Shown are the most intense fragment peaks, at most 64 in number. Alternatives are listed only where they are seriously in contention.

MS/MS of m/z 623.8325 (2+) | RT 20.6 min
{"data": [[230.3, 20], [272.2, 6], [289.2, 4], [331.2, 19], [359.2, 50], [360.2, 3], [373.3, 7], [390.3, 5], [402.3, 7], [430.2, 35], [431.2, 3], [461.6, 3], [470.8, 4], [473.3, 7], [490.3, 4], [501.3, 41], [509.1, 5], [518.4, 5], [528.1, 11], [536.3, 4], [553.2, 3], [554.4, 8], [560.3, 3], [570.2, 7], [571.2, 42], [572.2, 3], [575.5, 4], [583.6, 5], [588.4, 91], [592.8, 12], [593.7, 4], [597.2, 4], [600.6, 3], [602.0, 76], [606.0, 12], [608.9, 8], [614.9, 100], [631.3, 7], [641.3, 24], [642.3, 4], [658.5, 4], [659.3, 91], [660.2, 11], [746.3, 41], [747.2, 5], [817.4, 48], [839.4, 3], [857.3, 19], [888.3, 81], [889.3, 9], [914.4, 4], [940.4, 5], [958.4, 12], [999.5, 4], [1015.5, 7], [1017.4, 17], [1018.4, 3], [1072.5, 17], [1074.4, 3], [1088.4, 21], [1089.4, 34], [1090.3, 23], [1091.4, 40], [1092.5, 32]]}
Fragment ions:
- 289.2: y3 +GGR
- 390.3: y4 +T
- 659.3: y7 +APT
- 746.3: y8 +S
- 817.4: y9 +A
- 888.3: y10 +A
- 359.2: b1 +(+229.16)-E
- 430.2: b2 +A
- 501.3: b3 +A
- 857.3: b7
- 958.4: b8 +T
- 1015.5: b9 +G
- 1072.5: b10 +G
- 839.4: b7-H2O
- 940.4: b8-H2O
- 331.2: a1
- 402.3: a2
- 560.3: a4
- 631.3: a5
- 588.4: y6 or b4
- 641.3: b5-H2O or y7-H2O
- 614.9: precursor-H2O++
- 360.2: b1 iso1
- 431.2: b2 iso1
- 660.2: y7 iso1
- 747.2: y8 iso1
- 889.3: y10 iso1
Sequence: (+229.16)-EAASAPTTGGR (99%)
Molecular formula: C48[13C]4H88N15[15N]O19; Calculated mass: 1245.6516 Da; Error: -0.9 ppm; Bonds covered: 8 of 10; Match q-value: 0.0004; Neutral mass: 1245.650 Da; Stretches of unproven order: A5-T7

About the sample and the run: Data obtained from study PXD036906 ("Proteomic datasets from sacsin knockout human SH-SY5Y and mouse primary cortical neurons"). The sample was obtained from Mus musculus. Digested with trypsin. The fragmentation method was CID. Fragments were measured at unit resolution, so match them within 0.5 m/z.